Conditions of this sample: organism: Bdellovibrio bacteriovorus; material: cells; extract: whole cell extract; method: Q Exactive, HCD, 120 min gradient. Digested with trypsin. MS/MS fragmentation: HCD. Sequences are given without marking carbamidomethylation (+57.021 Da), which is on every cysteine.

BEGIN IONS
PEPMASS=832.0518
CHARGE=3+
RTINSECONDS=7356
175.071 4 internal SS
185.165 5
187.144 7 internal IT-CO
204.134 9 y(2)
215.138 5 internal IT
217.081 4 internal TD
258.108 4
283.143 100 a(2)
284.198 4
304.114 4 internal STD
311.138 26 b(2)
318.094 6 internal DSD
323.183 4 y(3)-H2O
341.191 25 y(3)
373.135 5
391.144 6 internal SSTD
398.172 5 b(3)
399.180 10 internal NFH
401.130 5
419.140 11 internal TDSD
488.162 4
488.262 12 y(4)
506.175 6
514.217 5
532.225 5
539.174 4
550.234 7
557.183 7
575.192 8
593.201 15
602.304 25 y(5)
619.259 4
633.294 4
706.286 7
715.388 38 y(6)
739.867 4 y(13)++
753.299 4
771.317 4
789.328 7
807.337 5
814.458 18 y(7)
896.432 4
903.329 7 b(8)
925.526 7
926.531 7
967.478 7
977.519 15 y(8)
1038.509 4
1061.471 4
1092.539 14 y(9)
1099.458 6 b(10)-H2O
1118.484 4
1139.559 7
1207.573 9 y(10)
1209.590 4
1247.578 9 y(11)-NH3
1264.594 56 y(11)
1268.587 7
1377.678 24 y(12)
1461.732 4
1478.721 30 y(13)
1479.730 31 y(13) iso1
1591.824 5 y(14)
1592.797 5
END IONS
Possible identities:
  YFSSTDSDITLGDDYVLNFHGK: almost certain
Mods: none
Matched intensity: 74%
Bond coverage: 15 of 21
Organism: Bdellovibrio bacteriovorus
Measured neutral mass: 2493.134 Da
Order taken from the database: Y1-F2, S4-D8, G21-K22